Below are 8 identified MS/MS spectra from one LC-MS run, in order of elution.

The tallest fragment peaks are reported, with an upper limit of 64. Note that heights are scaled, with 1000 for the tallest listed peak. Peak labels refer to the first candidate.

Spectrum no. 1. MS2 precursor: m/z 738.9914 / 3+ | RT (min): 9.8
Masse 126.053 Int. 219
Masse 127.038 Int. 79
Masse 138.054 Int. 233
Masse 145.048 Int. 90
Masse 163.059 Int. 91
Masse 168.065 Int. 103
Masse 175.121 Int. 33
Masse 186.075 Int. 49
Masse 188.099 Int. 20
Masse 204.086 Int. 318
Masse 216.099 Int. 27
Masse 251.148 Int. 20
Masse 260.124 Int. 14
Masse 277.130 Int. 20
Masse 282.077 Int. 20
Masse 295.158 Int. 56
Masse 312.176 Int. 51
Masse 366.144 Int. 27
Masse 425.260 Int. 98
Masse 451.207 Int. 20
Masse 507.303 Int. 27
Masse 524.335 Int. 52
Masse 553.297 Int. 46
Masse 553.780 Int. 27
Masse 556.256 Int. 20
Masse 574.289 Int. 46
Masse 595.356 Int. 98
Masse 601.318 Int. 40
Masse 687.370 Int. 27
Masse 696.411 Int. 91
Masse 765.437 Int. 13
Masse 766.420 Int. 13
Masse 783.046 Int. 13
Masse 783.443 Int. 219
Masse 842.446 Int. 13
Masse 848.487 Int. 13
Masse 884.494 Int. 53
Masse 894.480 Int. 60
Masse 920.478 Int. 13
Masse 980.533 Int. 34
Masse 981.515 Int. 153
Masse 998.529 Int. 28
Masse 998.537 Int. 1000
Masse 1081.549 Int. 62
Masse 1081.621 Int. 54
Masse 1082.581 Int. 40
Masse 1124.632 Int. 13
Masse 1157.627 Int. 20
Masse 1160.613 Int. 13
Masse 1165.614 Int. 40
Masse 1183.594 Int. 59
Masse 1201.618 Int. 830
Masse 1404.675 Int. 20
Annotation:
138.054  HexNAc fragment
168.065  HexNAc-2H2O
175.121  y1
186.075  HexNAc-H2O
188.099  a2
204.086  HexNAc
216.099  b2
251.148  internal IH
260.124  internal STA
312.176  y2
366.144  HexHexNAc
425.260  y3
507.303  y4-NH3
524.335  y4
574.289  b6
595.356  y5
601.318  Y1++
687.370  b7
696.411  y6
765.437  y7-H2O
766.420  y7-NH3
783.443  y7
884.494  y8
998.537  Y0
1201.618  Y1
1404.675  Y2
First choice: N[+1216.4229]TSTAVIHR
Conf.: fairly confident, 90%
Other contenders: none

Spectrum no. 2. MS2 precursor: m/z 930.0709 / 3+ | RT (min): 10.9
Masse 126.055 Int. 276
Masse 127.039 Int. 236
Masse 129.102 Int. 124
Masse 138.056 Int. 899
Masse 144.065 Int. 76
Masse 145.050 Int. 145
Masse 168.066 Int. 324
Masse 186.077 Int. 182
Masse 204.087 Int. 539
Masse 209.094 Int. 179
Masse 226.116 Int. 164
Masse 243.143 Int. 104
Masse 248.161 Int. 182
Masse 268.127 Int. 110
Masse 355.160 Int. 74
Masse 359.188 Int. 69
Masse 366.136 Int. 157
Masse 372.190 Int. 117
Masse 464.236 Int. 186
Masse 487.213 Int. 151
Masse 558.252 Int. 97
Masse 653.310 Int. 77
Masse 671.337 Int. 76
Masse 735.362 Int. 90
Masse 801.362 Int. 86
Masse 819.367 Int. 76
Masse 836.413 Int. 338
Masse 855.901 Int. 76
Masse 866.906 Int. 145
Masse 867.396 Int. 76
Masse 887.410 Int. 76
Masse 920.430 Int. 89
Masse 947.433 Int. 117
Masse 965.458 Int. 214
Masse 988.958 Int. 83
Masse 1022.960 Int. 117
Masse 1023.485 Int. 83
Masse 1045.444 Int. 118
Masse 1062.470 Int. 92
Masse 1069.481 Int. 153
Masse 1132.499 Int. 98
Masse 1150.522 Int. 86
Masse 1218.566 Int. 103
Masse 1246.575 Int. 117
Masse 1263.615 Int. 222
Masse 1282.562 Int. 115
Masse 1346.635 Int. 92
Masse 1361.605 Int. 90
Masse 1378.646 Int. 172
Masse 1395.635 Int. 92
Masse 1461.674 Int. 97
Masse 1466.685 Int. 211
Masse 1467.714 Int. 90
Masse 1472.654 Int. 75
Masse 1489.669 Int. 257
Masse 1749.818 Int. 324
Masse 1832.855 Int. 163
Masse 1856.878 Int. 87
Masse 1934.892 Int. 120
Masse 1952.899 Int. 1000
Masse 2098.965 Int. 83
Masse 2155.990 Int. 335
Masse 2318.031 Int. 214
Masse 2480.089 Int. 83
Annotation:
129.102  y1-H2O
138.056  HexNAc fragment
144.065  HexNAc fragment
168.066  HexNAc-2H2O
186.077  HexNAc-H2O
204.087  HexNAc
226.116  b2-NH3
243.143  b2
248.161  y2
355.160  b3-NH3
359.188  y3-H2O
366.136  HexHexNAc
372.190  b3
464.236  y4
487.213  b4
558.252  b5
671.337  b6
735.362  y6
836.413  y7
947.433  y8-H2O
965.458  y8
1062.470  y9-NH3
1246.575  y11-NH3
1263.615  y11
1361.605  y12-NH3
1378.646  y12
1489.669  y13-H2O
1749.818  Y0
1952.899  Y1
2098.965  Y1+Fuc
2155.990  Y2
2318.031  Y3
2480.089  Y4
First choice: NKEDALN[+1038.3751]ETRDSETK
Conf.: fairly confident, 90%
Other contenders: none

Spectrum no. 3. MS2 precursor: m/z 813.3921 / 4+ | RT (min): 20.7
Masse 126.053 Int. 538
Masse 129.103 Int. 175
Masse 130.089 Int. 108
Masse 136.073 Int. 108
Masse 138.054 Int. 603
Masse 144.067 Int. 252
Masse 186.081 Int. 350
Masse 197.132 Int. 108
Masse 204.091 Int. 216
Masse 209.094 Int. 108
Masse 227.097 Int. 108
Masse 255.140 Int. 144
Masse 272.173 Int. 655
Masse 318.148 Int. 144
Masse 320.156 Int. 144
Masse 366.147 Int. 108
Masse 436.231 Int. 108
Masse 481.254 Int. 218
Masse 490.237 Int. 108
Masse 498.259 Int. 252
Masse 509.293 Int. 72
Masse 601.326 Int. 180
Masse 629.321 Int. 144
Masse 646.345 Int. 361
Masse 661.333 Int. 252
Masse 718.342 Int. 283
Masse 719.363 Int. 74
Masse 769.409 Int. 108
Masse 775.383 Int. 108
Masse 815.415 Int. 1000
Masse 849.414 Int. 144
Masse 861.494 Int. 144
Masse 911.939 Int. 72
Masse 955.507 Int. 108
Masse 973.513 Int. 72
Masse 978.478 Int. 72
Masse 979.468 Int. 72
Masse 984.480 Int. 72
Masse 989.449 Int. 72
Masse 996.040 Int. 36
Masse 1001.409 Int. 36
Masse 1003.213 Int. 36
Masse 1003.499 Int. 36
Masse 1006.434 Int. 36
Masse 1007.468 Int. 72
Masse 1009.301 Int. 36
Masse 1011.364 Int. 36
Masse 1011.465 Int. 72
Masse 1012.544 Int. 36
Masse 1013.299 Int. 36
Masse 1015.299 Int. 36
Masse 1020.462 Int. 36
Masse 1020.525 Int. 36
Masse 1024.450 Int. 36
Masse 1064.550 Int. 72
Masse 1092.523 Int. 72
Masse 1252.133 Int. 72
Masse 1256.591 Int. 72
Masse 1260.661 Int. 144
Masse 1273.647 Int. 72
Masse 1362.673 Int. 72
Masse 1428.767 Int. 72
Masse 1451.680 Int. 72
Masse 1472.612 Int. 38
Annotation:
136.073  imm. Y
138.054  HexNAc fragment
144.067  HexNAc fragment
204.091  HexNAc
272.173  y2
318.148  internal YPG
366.147  HexHexNAc
498.259  y4
629.321  b6-NH3
646.345  b6
661.333  y5
718.342  y6
815.415  y7
955.507  b9-NH3
978.478  y8
1003.499  b18-NH3++
1092.523  y9
1260.661  Y0++
1428.767  b13
1451.680  y12
First choice: GPRPTHPTKPPVYNYPGYPEPR with O-linked sugar of composition HexNAc2Hex2 (+730.264 Da); the site is not settled
Conf.: fairly confident, 90%
Other contenders: none

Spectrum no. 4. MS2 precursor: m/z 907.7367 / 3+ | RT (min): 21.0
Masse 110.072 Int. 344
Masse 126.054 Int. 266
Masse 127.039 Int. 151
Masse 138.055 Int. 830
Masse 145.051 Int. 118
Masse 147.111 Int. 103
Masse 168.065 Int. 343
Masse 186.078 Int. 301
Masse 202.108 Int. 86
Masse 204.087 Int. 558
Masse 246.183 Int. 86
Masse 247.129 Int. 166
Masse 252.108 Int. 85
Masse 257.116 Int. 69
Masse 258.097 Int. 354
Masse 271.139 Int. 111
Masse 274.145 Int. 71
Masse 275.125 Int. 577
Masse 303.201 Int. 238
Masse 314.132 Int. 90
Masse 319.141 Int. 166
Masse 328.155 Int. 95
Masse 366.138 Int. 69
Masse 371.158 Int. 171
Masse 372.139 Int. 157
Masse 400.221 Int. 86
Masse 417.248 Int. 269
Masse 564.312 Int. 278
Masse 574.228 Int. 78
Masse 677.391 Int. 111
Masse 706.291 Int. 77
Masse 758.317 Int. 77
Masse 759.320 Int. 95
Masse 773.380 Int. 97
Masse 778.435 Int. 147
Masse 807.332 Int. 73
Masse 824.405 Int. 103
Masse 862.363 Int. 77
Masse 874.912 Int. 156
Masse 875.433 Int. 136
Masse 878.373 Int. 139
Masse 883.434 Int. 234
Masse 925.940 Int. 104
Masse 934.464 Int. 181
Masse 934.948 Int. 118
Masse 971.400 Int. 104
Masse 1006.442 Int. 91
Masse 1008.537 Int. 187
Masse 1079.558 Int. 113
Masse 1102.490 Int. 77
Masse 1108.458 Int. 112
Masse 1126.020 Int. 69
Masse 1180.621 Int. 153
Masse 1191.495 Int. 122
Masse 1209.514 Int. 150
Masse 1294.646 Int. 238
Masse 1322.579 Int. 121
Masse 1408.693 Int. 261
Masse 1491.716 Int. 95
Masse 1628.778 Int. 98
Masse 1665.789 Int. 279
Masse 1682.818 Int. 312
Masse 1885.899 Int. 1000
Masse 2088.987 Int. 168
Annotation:
110.072  imm. H
138.055  HexNAc fragment
147.111  y1
168.065  HexNAc-2H2O
186.078  HexNAc-H2O
204.087  HexNAc
246.183  y2
247.129  a2
252.108  b4++
257.116  b2-H2O
271.139  internal NGV
274.145  y5-NH3++
275.125  b2
303.201  y3
319.141  internal FNG
366.138  HexHexNAc
371.158  b3-H2O
372.139  b3-NH3
400.221  y4-NH3
417.248  y4
564.312  y5
677.391  y6
759.320  b7-NH3
773.380  y14++
778.435  y7
1006.442  b9
1008.537  y9
1079.558  y10
1102.490  b10-NH3
1126.020  Y3++
1180.621  y11
1294.646  y12
1408.693  y13
1682.818  Y0
1885.899  Y1
2088.987  Y2
First choice: HHNNTATETLFNGVK carrying about 1038 Da of N-glycan of unsettled composition
Conf.: fairly confident, 90%
Other contenders: none

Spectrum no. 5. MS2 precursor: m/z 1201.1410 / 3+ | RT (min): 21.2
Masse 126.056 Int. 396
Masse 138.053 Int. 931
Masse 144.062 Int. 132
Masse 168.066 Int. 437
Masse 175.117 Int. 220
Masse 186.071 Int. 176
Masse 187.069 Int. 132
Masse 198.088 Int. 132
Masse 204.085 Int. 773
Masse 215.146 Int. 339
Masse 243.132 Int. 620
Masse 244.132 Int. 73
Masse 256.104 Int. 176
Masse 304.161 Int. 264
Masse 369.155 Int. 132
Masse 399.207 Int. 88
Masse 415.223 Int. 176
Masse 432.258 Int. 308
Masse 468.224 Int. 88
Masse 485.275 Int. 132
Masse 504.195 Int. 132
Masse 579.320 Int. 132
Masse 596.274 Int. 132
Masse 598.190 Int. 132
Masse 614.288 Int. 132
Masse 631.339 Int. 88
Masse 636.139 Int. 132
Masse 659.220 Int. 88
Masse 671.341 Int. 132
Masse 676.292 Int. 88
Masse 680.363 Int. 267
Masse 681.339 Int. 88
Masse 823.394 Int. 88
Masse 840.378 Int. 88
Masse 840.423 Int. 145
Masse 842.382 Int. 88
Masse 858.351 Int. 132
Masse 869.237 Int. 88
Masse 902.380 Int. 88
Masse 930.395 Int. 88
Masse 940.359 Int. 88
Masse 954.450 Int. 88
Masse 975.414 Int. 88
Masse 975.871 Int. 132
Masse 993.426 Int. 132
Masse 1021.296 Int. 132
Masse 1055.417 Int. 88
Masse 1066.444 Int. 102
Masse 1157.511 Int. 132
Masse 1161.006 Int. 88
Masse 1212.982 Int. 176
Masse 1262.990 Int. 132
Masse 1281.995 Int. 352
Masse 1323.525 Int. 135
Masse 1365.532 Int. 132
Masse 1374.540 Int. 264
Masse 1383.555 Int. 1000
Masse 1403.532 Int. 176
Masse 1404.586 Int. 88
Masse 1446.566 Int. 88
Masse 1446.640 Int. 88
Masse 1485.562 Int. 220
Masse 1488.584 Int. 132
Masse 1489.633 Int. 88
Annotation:
138.053  HexNAc fragment
168.066  HexNAc-2H2O
175.117  y1
187.069  internal EG
204.085  HexNAc
243.132  b2
304.161  y2
415.223  y3-NH3
432.258  y3
579.320  y4
680.363  y5
954.450  y7
1066.444  y8-NH3
1281.995  Y0++
1383.555  Y1++
1403.532  y10
First choice: LEVGSQC[+57.0215]AEGEC[+57.0215]C[+57.0215]ENC[+57.0215]TFKER carrying about 1038 Da of N-glycan of unsettled composition
Conf.: fairly confident, 90%
Other contenders: none

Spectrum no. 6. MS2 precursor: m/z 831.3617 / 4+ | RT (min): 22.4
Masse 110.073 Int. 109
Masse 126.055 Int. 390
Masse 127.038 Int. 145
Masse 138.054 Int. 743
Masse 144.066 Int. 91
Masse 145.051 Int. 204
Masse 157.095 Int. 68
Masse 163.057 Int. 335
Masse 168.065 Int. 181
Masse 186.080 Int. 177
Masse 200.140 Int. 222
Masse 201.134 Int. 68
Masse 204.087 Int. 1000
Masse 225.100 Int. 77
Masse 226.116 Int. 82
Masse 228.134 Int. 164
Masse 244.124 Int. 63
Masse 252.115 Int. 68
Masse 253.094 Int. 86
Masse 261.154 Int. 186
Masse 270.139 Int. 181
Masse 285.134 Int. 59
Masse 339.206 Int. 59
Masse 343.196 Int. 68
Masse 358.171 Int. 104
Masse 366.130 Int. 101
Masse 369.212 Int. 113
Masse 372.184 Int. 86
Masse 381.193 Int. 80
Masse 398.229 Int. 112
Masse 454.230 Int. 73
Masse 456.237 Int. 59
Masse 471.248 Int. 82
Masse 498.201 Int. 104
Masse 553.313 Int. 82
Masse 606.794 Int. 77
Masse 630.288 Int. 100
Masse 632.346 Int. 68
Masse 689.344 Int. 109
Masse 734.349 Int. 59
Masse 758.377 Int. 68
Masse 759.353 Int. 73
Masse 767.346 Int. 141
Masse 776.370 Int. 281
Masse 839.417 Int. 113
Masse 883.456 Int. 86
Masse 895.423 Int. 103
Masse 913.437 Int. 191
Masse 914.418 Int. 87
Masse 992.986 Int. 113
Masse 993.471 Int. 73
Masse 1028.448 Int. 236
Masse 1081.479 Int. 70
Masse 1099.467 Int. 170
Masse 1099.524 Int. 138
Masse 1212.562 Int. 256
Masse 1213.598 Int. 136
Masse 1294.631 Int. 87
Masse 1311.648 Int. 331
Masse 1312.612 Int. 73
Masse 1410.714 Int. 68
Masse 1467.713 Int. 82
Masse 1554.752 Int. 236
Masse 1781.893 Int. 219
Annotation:
110.073  imm. H
138.054  HexNAc fragment
144.066  HexNAc fragment
157.095  internal GV
168.065  HexNAc-2H2O
200.140  a2
204.087  HexNAc
225.100  internal HS
228.134  b2
253.094  internal DH
261.154  y2
285.134  internal FH
343.196  internal SGVV
372.184  b4
381.193  y3-NH3
454.230  b5-NH3
471.248  b5
606.794  y11++
689.344  y6
759.353  y7-NH3
776.370  y7
895.423  y8-H2O
913.437  y8
992.986  Y1++
1028.448  y9
1081.479  y10-H2O
1212.562  y11
1294.631  y12-NH3
1311.648  y12
1410.714  y13
1467.713  y14
1554.752  y15
1781.893  Y0
First choice: N[+1540.5285]ISGVVLADHSGSFHNK
Conf.: fairly confident, 90%
Other contenders: none

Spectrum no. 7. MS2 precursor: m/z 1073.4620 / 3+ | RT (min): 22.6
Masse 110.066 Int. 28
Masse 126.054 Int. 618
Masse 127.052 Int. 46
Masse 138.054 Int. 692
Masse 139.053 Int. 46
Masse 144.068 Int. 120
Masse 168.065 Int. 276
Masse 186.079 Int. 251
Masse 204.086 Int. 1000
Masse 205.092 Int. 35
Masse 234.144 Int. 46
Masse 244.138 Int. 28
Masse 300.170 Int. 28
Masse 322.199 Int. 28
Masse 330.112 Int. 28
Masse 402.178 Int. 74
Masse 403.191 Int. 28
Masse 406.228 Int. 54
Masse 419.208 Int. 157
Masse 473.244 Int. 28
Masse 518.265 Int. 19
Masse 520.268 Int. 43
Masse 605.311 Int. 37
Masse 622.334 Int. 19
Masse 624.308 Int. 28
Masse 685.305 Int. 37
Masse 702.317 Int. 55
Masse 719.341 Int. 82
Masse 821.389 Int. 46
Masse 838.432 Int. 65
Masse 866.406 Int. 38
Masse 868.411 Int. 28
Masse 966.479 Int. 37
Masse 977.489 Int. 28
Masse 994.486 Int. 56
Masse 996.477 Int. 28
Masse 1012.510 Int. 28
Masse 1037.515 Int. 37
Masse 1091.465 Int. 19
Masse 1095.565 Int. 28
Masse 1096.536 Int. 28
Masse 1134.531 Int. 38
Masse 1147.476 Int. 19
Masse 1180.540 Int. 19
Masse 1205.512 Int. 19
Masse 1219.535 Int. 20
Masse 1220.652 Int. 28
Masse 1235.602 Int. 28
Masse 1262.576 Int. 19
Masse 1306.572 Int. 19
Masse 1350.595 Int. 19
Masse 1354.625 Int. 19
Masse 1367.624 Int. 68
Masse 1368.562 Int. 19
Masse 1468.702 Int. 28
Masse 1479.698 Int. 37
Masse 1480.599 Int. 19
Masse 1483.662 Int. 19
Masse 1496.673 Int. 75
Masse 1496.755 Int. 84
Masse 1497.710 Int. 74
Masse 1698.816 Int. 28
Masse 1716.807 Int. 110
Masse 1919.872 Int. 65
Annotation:
138.054  HexNAc fragment
144.068  HexNAc fragment
168.065  HexNAc-2H2O
186.079  HexNAc-H2O
204.086  HexNAc
234.144  y2
402.178  b3-NH3
406.228  y4
419.208  b3
518.265  b4
520.268  y5
605.311  b5
702.317  b6-NH3
719.341  b6
866.406  b7
966.479  a8
994.486  b8
996.477  y9
1095.565  y10
1262.576  b11-H2O
1350.595  b12-NH3
1367.624  b12
1716.807  Y1
1919.872  Y2
First choice: RFDVSNFQN[+1704.6347]ATSK
Conf.: fairly confident, 90%
Other contenders: none

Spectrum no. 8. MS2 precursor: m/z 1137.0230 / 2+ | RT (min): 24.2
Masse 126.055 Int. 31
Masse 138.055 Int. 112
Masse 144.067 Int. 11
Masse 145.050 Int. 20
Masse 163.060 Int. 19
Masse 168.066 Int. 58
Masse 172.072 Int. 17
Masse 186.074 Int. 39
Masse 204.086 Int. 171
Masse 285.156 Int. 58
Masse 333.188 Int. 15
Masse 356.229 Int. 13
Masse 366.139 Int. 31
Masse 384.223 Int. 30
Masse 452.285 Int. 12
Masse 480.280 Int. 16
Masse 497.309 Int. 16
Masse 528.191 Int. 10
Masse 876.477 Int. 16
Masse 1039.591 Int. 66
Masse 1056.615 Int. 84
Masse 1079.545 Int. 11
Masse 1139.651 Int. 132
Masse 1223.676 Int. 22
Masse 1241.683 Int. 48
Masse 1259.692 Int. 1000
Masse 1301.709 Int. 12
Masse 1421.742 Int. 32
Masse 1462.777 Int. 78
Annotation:
138.055  HexNAc fragment
144.067  HexNAc fragment
168.066  HexNAc-2H2O
172.072  b2
186.074  HexNAc-H2O
204.086  HexNAc
285.156  b3
333.188  y3
356.229  a4
366.139  HexHexNAc
384.223  b4
480.280  b5-NH3
497.309  b5
528.191  Hex2HexNAc
1056.615  Y0
1259.692  Y1
1462.777  Y2
First choice: GNLVLIN[+1216.4229]GTR
Conf.: fairly confident, 90%
Other contenders: none

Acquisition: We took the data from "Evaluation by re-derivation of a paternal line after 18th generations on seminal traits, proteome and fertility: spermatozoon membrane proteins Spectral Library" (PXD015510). The analysed material came from Oryctolagus cuniculus cuniculus. The study asks whether 18 generations of selection for daily growth in a paternal rabbit line changed seminal traits, seminal plasma and sperm proteome, and fertility, comparing two groups re-derived from vitrified embryos. This dataset is the spectral library for spermatozoon membrane proteins, built from a pool of all membrane samples. Recorded for this sample: strain: paternal line R; material: spermatozoa. The peptides result from digestion with trypsin. The mass spectrometer used for acquisition was TripleTOF 5600.